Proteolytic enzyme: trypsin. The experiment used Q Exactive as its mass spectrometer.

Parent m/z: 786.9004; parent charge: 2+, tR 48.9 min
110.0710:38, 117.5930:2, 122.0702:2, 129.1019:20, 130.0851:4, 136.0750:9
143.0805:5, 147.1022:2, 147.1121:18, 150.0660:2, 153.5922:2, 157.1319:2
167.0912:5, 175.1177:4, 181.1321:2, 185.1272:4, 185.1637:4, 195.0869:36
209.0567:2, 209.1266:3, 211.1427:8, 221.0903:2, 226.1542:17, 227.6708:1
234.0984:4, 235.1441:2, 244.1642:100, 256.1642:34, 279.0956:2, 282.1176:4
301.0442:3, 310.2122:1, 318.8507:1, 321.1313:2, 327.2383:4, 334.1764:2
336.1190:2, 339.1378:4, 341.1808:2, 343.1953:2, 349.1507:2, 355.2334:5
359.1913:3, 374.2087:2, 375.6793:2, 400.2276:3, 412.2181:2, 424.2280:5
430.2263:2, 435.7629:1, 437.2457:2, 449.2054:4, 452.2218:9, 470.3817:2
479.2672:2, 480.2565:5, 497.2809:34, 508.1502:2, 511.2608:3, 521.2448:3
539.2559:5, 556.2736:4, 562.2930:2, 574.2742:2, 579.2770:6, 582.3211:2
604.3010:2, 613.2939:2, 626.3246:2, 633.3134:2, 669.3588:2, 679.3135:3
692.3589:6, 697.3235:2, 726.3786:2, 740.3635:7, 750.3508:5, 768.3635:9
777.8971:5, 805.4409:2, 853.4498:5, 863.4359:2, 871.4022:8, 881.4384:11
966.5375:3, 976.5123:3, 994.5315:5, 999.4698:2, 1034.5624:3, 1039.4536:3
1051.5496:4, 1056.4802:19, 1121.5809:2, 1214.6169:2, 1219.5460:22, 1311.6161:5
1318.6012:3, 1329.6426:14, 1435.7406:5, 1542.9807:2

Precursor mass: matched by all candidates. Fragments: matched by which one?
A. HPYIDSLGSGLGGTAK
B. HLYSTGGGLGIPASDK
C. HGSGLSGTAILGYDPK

C, that is, HGSGLSGTAILGYDPK.

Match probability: 0.99
Peak annotations: y_1+ 147.1121; y_2+ 244.1642; y_3+ 359.1913; y_5+ 579.2770; y_6+ 692.3589; y_7+ 805.4409; y_10+ 1034.5624; y_11+ 1121.5809; y_15+ 1435.7406; b_2+ 195.0869; b_3+ 282.1176; b_4+ 339.1378; b_5+ 452.2218; b_6+ 539.2559; b_8+ 697.3235; b_9+ 768.3635; b_10+ 881.4384; b_11+ 994.5315; b_12+ 1051.5496; b_13+ 1214.6169; b_14+ 1329.6426; y_1-H2O+ 129.1019; y_1-NH3+ 130.0851; y_2-H2O+ 226.1542; y_3-H2O+ 341.1808; y_8-NH3++ 430.2263; y_9-H2O++ 480.2565; b_4-H2O+ 321.1313; b_6-H2O+ 521.2448; b_8-H2O+ 679.3135; b_9-H2O+ 750.3508; b_9-H2O++ 375.6793; b_10-H2O+ 863.4359; b_11-H2O+ 976.5123; b_14-H2O+ 1311.6161; a_2+ 167.0912; a_5+ 424.2280; a_6+ 511.2608; a_10+ 853.4498; a_11+ 966.5375; precursor-H2O++ 777.8971; int AI-CO 157.1319; int AI 185.1272; int GY 221.0903; int YD 279.0956; int LGY 334.1764; int GYD 336.1190; int GTAI 343.1953; immonium H 110.0710; immonium Y 136.0750
Probably co-isolated: AALVYGQMNEPPGAR [z=2] - b_2+ 143.0805; y_1+ 175.1177; b_3+ 256.1642; b_4+ 355.2334; y_4+ 400.2276; y_5+ 497.2809; y_6+ 626.3246; y_7+ 740.3635; y_8+ 871.4022; y_9+ 999.4698; y_10+ 1056.4802; y_11+ 1219.5460